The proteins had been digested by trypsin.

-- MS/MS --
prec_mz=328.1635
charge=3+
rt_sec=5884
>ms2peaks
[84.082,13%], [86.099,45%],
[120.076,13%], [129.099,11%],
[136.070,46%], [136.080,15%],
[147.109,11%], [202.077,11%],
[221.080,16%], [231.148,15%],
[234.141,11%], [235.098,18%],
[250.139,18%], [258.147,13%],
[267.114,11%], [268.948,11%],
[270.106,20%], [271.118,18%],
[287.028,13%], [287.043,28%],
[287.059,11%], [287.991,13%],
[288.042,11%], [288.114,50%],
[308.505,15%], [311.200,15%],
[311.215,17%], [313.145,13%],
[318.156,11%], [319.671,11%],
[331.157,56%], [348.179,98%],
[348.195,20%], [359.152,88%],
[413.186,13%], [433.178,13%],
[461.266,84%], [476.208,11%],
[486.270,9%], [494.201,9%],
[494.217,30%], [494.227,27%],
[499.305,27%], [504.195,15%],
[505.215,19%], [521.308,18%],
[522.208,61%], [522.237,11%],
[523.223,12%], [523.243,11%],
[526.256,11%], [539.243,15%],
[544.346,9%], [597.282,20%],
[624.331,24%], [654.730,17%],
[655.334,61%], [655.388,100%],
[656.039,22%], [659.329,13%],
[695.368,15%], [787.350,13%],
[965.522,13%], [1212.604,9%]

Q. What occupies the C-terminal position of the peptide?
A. Lysine [K].

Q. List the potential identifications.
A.
1. ATDAYINSK	very likely

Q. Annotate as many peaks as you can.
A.
m/z 86.099: imm L/I
m/z 147.109: y1
m/z 234.141: y2
m/z 270.106: b3-H2O
m/z 288.114: b3
m/z 331.157: y3-NH3
m/z 348.179: y3
m/z 348.195: y6++
m/z 359.152: b4
m/z 461.266: y4
m/z 494.217: a5
m/z 504.195: b5-H2O
m/z 522.208: b5
m/z 624.331: y5
m/z 695.368: y6

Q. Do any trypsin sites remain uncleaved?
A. No, none.

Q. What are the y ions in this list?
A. y1, y2, y3, y4, y5 and y6.